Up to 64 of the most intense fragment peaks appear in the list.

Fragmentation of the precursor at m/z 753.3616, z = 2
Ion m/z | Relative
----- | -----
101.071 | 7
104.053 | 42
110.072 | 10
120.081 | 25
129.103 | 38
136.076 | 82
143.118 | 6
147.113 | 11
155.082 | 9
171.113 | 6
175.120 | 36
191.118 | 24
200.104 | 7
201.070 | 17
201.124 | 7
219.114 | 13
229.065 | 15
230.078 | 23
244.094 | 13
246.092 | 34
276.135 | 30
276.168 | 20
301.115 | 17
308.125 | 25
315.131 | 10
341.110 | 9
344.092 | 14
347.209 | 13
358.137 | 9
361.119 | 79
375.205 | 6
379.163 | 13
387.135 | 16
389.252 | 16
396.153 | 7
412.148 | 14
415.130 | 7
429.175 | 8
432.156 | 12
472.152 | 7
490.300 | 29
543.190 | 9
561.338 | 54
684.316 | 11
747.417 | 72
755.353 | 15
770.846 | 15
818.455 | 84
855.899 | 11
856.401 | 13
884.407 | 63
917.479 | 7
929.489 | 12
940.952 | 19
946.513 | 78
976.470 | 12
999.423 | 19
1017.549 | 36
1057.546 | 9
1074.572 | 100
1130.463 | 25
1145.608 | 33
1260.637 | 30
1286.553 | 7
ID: MNDAGAQAWATLTR, probability 0.98
Formula: C63H100N20O21S
Monoisotopic mass: 1504.7093 Da
Intensity explained: 60%
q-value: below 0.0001
Stretches of unproven order: M1-N2
Fragment assignments: 101.071 is Q immonium, 104.053 is M immonium, 175.120 is y1, 200.104 is int AQ, 229.065 is b2-NH3, 230.078 is int ND, 244.094 is int DAG, 246.092 is b2, 276.168 is y2, 301.115 is int NDA, 315.131 is int DAGA, 344.092 is b3-NH3, 358.137 is int NDAG, 361.119 is b3, 389.252 is y3, 415.130 is b4-NH3, 432.156 is b4, 472.152 is b5-NH3, 490.300 is y4, 543.190 is b6-NH3, 561.338 is y5, 747.417 is y6, 818.455 is y7, 929.489 is y8-NH3, 946.513 is y8, 1017.549 is y9, 1057.546 is y10-NH3, 1074.572 is y10, 1145.608 is y11, 1260.637 is y12
Likely interfering peptide: AFGVMDEAAGM[Oxidation]AYR, 2+, precursor 752.83. Ions: 219.114 is b2, 276.135 is b3, 375.205 is b4, 684.316 is y6, 755.353 is y7, 999.423 is y9, 1130.463 is y10, 1286.553 is y12

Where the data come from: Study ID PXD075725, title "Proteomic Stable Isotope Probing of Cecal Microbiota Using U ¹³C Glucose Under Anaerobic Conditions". Sample details: organism: mouse cecal microbiota; treatment: 100% U-13C glucose labelling; medium: deoxygenated M9 medium with 0.3 g/L sodium thioglycolate; setting: anaerobic incubation. Protein cleavage by trypsin. The instrument in this experiment was Orbitrap Fusion Lumos; ions were fragmented by HCD.